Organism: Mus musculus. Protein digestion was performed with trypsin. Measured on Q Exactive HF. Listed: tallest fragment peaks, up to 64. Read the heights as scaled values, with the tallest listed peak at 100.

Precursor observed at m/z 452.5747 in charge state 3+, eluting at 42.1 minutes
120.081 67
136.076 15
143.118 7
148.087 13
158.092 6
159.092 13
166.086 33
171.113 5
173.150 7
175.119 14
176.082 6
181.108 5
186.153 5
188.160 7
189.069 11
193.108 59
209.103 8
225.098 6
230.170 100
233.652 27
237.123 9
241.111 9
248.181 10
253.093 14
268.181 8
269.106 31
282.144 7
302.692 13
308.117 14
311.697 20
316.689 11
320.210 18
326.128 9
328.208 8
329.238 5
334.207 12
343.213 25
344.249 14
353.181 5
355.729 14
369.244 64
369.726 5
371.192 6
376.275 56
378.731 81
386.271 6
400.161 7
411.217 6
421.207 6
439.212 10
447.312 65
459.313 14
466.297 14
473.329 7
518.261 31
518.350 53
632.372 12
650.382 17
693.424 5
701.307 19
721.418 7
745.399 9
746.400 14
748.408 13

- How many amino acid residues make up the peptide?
  Peptide length = 10 residues.

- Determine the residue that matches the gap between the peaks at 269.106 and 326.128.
  The gap equals 57.022 and corresponds to glycine (G), which has a residue mass of 57.021.

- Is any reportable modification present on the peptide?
  Yes, it has a TMT 6/10/11-plex tag on K10.

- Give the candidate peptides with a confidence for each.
  HMGLFDHAAK(tmt)
Confidence in the match: 0.99

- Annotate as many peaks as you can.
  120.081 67 Imm-F
136.076 15 ?
143.118 7 ?
148.087 13 ?
158.092 6 ?
159.092 13 ?
166.086 33 ?
171.113 5 ?
173.150 7 ?
175.119 14 ?
176.082 6 ?
181.108 5 ?
186.153 5 ?
188.160 7 ?
189.069 11 ?
193.108 59 ?
209.103 8 ?
225.098 6 ?
230.170 100 whole tag
233.652 27 ?
237.123 9 ?
241.111 9 a2
248.181 10 ?
253.093 14 ?
268.181 8 ?
269.106 31 b2
282.144 7 ?
302.692 13 ?
308.117 14 b3-H2O
311.697 20 ?
316.689 11 ?
320.210 18 ?
326.128 9 b3
328.208 8 y4++
329.238 5 ?
334.207 12 ?
343.213 25 ?
344.249 14 ?
353.181 5 ?
355.729 14 ?
369.244 64 ?
369.726 5 ?
371.192 6 ?
376.275 56 y1
378.731 81 ?
386.271 6 ?
400.161 7 int(FDH)
411.217 6 a4
421.207 6 ?
439.212 10 b4
447.312 65 y2
459.313 14 ?
466.297 14 ?
473.329 7 ?
518.261 31 ?
518.350 53 y3
632.372 12 ?
650.382 17 ?
693.424 5 ?
701.307 19 b6
721.418 7 ?
745.399 9 ?
746.400 14 ?
748.408 13 ?

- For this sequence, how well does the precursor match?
  Against the calculated m/z of 452.5746, the error is +0.3 ppm.

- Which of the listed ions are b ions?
  b2, b3, b4 and b6.